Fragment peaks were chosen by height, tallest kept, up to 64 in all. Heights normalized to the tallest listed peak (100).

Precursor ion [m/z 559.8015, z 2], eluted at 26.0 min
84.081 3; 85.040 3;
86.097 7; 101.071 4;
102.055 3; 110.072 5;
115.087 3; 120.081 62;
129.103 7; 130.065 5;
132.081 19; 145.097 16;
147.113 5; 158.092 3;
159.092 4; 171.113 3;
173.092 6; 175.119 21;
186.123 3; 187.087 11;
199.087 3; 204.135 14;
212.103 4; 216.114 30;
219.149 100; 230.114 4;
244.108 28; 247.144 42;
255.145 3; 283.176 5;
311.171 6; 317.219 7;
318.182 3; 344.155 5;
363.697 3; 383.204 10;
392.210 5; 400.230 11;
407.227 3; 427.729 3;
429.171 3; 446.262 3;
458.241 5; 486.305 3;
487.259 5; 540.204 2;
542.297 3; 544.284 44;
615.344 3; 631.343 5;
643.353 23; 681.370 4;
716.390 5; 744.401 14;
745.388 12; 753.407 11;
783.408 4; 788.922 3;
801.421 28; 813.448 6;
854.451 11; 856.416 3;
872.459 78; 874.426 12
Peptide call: FVAGTVGSPGAR
Probability: 0.99
Formula: C49H79N15O15
Share of listed intensity explained: 63%
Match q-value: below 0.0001
From protein: DUF3090 domain-containing protein (FRAAL2855, Q0RLV5)
Residues: 14-25
Protein's organism: Frankia alni
What each peak is:
84.081 3 unknown; 85.040 3 unknown;
86.097 7 unknown; 101.071 4 unknown;
102.055 3 unknown; 110.072 5 unknown;
115.087 3 unknown; 120.081 62 imm F;
129.103 7 unknown; 130.065 5 unknown;
132.081 19 unknown; 145.097 16 unknown;
147.113 5 unknown; 158.092 3 y(1)-NH3;
159.092 4 unknown; 171.113 3 internal VA;
173.092 6 unknown; 175.119 21 y(1);
186.123 3 unknown; 187.087 11 unknown;
199.087 3 unknown; 204.135 14 unknown;
212.103 4 internal AGT-H2O; 216.114 30 unknown;
219.149 100 a(2); 230.114 4 internal AGT;
244.108 28 unknown; 247.144 42 b(2);
255.145 3 unknown; 283.176 5 unknown;
311.171 6 unknown; 317.219 7 unknown;
318.182 3 b(3); 344.155 5 unknown;
363.697 3 y(8)-H2O++; 383.204 10 y(4)-NH3;
392.210 5 y(9)-H2O++; 400.230 11 y(4);
407.227 3 unknown; 427.729 3 y(10)-H2O++;
429.171 3 unknown; 446.262 3 unknown;
458.241 5 b(5)-H2O; 486.305 3 unknown;
487.259 5 y(5); 540.204 2 unknown;
542.297 3 unknown; 544.284 44 y(6);
615.344 3 unknown; 631.343 5 unknown;
643.353 23 y(7); 681.370 4 unknown;
716.390 5 unknown; 744.401 14 y(8);
745.388 12 unknown; 753.407 11 unknown;
783.408 4 y(9)-H2O; 788.922 3 unknown;
801.421 28 y(9); 813.448 6 unknown;
854.451 11 y(10)-H2O; 856.416 3 unknown;
872.459 78 y(10); 874.426 12 unknown
Probable co-eluting peptide: TATRPPGPSPTETLPR/3 at m/z 559.97, with 173.09 [b(2)]; 486.31 [y(4)]; 615.34 [y(5)]; 681.37 [b(7)]; 716.39 [y(6)]; 813.45 [y(7)]

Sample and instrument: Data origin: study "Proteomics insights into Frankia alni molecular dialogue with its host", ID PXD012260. Sample organism: Frankia alni ACN14a. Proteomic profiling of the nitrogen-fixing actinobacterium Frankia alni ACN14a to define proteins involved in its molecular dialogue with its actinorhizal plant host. Sample details: strain: ACN14a. Digestion enzyme: trypsin. MS instrument: Q Exactive.